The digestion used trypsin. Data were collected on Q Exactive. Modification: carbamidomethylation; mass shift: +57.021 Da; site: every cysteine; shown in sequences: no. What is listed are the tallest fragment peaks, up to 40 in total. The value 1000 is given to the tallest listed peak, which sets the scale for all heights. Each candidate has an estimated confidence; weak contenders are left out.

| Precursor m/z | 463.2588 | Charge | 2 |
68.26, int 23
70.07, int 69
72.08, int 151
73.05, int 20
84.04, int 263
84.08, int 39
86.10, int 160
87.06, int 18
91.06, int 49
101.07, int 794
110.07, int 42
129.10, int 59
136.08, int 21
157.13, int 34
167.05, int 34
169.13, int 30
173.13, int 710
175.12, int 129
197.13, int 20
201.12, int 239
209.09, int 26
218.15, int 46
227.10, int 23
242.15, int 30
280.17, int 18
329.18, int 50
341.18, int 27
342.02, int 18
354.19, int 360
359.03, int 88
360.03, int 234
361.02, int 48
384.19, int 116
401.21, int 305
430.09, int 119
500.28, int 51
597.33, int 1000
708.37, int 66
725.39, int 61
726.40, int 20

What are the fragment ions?
ion	m/z
y(1) +R	175.12
y(3) +PE	401.21
y(4) +V	500.28
y(5) +P	597.33
y(6) +Q	725.39
b(2) +SL	201.12
b(3) +Q	329.18
y(3)-NH3	384.19
y(6)-NH3	708.37
y(6)-H2O(2+)	354.19
a(2)	173.13
PV-CO internal	169.13
PV internal	197.13
PE-H2O internal	209.09
PE internal	227.10
LQ internal	242.15
immonium P	70.07
immonium V	72.08
immonium E-H2O	84.04
immonium L/I	86.10
immonium Q	101.07

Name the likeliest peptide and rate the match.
{"SLQPVPER": "near certain"}

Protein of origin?
Xaa-Pro aminopeptidase 3 (XPNPEP3, Q9NQH7, Homo sapiens), residues 32 to 39.

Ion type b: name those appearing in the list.
b2 and b3.